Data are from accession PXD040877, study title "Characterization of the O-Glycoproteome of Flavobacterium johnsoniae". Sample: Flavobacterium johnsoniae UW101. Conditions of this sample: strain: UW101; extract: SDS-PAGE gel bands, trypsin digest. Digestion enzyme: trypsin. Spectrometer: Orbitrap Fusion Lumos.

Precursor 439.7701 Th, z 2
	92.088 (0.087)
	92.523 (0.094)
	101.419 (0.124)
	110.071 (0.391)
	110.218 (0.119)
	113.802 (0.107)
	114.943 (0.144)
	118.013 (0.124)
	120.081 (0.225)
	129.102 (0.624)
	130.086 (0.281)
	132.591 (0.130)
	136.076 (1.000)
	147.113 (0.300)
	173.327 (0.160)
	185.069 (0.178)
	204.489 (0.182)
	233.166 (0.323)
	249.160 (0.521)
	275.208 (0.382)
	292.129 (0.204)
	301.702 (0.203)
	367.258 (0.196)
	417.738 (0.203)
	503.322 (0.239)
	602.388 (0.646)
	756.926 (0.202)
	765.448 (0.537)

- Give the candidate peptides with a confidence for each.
  LYVDIKK
Match probability: 98%
Other contenders: none

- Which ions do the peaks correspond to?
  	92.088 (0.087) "n/a"
	92.523 (0.094) "n/a"
	101.419 (0.124) "n/a"
	110.071 (0.391) "n/a"
	110.218 (0.119) "n/a"
	113.802 (0.107) "n/a"
	114.943 (0.144) "n/a"
	118.013 (0.124) "n/a"
	120.081 (0.225) "n/a"
	129.102 (0.624) "y1-H2O"
	130.086 (0.281) "y1-NH3"
	132.591 (0.130) "n/a"
	136.076 (1.000) "imm Y"
	147.113 (0.300) "y1"
	173.327 (0.160) "n/a"
	185.069 (0.178) "n/a"
	204.489 (0.182) "n/a"
	233.166 (0.323) "n/a"
	249.160 (0.521) "a2"
	275.208 (0.382) "y2"
	292.129 (0.204) "n/a"
	301.702 (0.203) "y5++"
	367.258 (0.196) "n/a"
	417.738 (0.203) "n/a"
	503.322 (0.239) "y4"
	602.388 (0.646) "y5"
	756.926 (0.202) "n/a"
	765.448 (0.537) "y6"

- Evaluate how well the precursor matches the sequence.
  The error is -1.9 ppm relative to the theoretical m/z of 439.7709.

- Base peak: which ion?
  For m/z 136.076, the assignment is imm Y: the immonium ion of tyrosine.

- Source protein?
  DUF58 domain-containing protein (Fjoh_2227, A5FHR9), residues 310 to 316.